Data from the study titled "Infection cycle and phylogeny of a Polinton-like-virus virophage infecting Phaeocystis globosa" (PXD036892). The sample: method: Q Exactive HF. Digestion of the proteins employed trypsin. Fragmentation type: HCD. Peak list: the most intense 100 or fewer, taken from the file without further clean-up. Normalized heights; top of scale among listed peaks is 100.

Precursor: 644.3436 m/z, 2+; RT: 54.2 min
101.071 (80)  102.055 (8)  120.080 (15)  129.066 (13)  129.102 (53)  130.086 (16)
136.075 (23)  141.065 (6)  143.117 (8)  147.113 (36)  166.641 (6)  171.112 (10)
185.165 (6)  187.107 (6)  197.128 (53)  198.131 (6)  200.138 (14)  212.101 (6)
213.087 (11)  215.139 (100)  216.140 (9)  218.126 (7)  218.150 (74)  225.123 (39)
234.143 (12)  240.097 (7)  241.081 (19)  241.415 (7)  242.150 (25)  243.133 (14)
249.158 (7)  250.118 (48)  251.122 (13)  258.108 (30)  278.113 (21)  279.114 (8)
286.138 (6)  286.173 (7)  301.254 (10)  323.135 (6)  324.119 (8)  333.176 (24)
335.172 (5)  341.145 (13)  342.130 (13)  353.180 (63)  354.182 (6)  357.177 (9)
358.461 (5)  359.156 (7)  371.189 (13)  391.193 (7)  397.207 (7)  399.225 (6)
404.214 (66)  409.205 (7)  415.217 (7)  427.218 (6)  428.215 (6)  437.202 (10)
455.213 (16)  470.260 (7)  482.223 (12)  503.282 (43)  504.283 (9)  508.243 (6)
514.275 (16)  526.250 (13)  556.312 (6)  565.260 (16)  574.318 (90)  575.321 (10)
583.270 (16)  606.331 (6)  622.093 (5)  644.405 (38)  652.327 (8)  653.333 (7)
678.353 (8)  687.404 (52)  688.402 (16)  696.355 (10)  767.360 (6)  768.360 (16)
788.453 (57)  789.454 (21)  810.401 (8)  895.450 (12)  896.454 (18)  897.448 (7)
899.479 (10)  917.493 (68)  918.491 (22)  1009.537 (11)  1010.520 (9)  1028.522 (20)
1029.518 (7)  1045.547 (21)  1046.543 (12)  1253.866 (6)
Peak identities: y1 +K 147.113 | y2 +A 218.150 | y3 +D 333.176 | y4 +A 404.214 | y5 +V 503.282 | y6 +A 574.318 | y7 +L 687.404 | y8 +T 788.453 | y9 +E 917.493 | y10 +Q 1045.547 | b2 +EL 243.133 | b3 +Q 371.189 | y1-18 129.102 | y1-17 130.086 | y2-18 200.138 | y6-18 556.312 | y9-18 899.479 | y10-17 1028.522 | y10-18(2+) 514.275 | b2-18 225.123 | b3-18 353.180 | b4-18 482.223 | b5-18 583.270 | b6-18 696.355 | a1 102.055 | a2 215.139 | internal AV-28 143.117 | internal AV 171.112 | internal QE-18 240.097 | internal LQ 242.150 | internal QE 258.108 | internal VAD 286.138 | internal QET-18 341.145 | internal AVAD 357.177 | internal QET 359.156 | internal ETLA 415.217 | immonium Q 101.071 | a2 M+1 216.140 | b3-18 M+1 354.182 | y5 M+1 504.283 | y6 M+1 575.321 | y7 M+1 688.402 | y8 M+1 789.454 | y9 M+1 918.491 | y10-17 M+1 1029.518 | y10 M+1 1046.543
Possible identities:
1) ELQETLAVADAK - 0.99
Mods: none | Molecular formula: C55H94N14O21 | Monoisotopic mass: 1286.6718 Da | Bonds covered: 10 of 11 | Protein match: Nop domain-containing protein (PANT1444_LOCUS20872, A0A7S0NG10) | Stretches of unproven order: E1-L2